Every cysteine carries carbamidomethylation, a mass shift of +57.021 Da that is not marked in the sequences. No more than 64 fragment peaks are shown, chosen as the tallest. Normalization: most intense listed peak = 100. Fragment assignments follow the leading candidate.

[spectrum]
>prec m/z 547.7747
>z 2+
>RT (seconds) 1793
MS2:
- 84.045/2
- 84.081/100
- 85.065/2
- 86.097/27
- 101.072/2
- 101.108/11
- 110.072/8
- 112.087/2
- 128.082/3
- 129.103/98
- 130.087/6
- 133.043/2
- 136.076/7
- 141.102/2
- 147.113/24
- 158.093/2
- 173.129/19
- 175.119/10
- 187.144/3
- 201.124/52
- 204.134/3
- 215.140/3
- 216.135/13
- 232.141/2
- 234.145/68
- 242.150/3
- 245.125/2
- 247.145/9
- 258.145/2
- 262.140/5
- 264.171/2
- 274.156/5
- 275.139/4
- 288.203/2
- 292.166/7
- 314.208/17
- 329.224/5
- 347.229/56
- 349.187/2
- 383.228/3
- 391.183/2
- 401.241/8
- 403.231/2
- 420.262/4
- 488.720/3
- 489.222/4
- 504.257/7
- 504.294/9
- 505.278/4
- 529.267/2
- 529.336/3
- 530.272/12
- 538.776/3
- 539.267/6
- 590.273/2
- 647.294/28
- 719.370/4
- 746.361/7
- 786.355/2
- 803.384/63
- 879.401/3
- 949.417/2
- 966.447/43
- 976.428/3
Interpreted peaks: 175.119 is y1 +R | 489.222 is y4 +CGP | 590.273 is y5 +T | 647.294 is y6 +G | 746.361 is y7 +V | 803.384 is y8 +G | 966.447 is y9 +Y | 292.166 is b2 +KY | 349.187 is b3 +G | 505.278 is b5 +VG | 158.093 is y1-NH3 | 786.355 is y8-NH3 | 949.417 is y9-NH3 | 274.156 is b2-H2O | 275.139 is b2-NH3 | 101.108 is a1 | 264.171 is a2 | 539.267 is parent-NH3++ | 258.145 is internal VGT | 84.081 is imm K-NH3 | 112.087 is imm R-NH3 | 133.043 is imm C(cam) | 136.076 is imm Y
Plausible peptides: {"KYGVGTCGPR": "99%"}
Modifications: only the fixed ones
Formula: C46H75N15O14S
Theoretical neutral mass: 1093.5339 Da
Bond coverage: 7 of 9
Protein: Serine palmitoyltransferase 1 (SPTLC1, O15269)
Position in protein: 127-136
Organism: Homo sapiens
Residues the ladder does not order: C7-P9

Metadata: Organism(s): Homo sapiens. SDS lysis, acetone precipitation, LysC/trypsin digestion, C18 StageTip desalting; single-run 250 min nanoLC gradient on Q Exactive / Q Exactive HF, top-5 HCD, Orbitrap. The sample: material: high-grade serous ovarian tumour tissue; clinical group: high-grade serous ovarian cancer. Digested with trypsin. Ion dissociation was performed by HCD.